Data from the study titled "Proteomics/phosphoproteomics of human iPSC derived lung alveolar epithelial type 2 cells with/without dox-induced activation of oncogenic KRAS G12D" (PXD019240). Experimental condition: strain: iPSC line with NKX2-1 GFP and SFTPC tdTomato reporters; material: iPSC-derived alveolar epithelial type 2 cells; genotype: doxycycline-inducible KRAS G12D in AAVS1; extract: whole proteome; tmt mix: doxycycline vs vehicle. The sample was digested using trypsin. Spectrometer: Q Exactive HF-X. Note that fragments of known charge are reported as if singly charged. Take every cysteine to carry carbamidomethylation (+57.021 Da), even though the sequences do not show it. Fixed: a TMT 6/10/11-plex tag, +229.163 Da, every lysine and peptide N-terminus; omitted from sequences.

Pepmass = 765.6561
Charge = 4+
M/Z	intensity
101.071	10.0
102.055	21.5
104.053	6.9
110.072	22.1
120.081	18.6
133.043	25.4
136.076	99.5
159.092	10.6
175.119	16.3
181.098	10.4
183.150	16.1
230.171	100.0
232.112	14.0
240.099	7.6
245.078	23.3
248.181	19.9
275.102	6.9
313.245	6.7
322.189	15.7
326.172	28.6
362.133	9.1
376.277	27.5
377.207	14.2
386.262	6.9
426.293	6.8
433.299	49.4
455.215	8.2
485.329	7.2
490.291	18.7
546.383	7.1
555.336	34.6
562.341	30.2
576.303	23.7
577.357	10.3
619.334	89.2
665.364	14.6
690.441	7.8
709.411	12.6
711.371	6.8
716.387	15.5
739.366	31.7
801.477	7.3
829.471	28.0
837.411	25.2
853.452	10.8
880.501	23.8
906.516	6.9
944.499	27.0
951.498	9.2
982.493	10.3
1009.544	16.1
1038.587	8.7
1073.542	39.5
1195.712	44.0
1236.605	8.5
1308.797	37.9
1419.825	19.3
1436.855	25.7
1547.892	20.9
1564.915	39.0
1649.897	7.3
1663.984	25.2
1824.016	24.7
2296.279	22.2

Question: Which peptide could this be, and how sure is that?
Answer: M(+15.99)IEPIDEYCVQQLKEFEGK, 99%

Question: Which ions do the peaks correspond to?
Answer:
ion	m/z
y1 +K	376.277
y2 +G	433.299
y3 +E	562.341
y4 +F	709.411
y6 +KE	1195.712
y7 +L	1308.797
y8 +Q	1436.855
y9 +Q	1564.915
y10 +V	1663.984
y10^3	555.336
y11 +C	1824.016
b1 +M(+15.99)	377.207
b2 +I	490.291
b3 +E	619.334
b4 +P	716.387
b5 +I	829.471
b6 +D	944.499
b7 +E	1073.542
b8 +Y	1236.605
y8-NH3	1419.825
y9-NH3	1547.892
b2-CH4SO	426.293
b6-CH4SO	880.501
b7-CH4SO	1009.544
a5	801.477
internal-DE	245.078
internal-PID	326.172
internal-EPID	455.215
immonium Q	101.071
immonium E	102.055
immonium M	104.053
immonium F	120.081
immonium C(cam)	133.043
immonium Y	136.076
whole tag	230.171